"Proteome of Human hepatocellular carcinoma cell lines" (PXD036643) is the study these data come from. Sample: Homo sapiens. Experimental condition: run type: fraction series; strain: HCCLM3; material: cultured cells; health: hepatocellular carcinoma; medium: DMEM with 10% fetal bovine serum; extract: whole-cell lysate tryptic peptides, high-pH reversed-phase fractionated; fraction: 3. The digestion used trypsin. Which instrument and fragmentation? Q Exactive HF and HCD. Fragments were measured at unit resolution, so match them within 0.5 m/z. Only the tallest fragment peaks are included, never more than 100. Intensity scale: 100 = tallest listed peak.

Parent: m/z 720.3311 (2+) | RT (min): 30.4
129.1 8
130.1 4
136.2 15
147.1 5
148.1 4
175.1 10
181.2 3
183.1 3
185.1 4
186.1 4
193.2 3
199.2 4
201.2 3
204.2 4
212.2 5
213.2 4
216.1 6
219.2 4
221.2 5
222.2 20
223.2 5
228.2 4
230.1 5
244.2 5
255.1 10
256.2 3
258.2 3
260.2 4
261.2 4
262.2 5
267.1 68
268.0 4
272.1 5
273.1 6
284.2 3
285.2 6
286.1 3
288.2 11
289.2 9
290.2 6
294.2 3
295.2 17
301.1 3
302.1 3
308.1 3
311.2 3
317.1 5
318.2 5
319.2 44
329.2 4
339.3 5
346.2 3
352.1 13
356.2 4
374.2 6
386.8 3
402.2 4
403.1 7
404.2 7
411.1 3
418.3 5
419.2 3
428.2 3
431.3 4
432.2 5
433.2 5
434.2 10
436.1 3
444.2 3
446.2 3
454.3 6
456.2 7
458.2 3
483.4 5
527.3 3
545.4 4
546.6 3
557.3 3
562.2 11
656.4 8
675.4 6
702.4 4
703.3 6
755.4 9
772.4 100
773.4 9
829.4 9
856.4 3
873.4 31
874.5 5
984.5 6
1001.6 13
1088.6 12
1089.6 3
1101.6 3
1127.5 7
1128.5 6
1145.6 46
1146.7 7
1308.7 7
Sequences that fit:
1. MYGSQTPLQDGSR, probability 99%
Mods: none
Mass error: -2.4 ppm
Share of listed intensity explained: 57%
Bond coverage: 12 of 12
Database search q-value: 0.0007
Protein match: Transcription elongation factor SPT5 (SUPT5H, O00267)
Specificity: one end was not made by the enzyme
Order not fixed by the main ion series: none
What each peak is: 772.4 (y7); 267.1 (a2); 1145.6 (y11); 319.2 (y3); 873.4 (y8); 295.2 (b2); 136.2 (immonium Y); 352.1 (b3); 1001.6 (y9); 1088.6 (y10); 562.2 (y5); 434.2 (y4); 175.1 (y1); 773.4 (y7 isotope); 755.4 (y7-NH3); 1308.7 (y12); 1127.5 (y11-H2O); 1146.7 (y11 isotope); 675.4 (y6); 984.5 (y9-NH3); 262.2 (y2); 874.5 (y8 isotope); 244.2 (y2-H2O); 411.1 (a4); 1089.6 (y10 isotope); 856.4 (y8-NH3)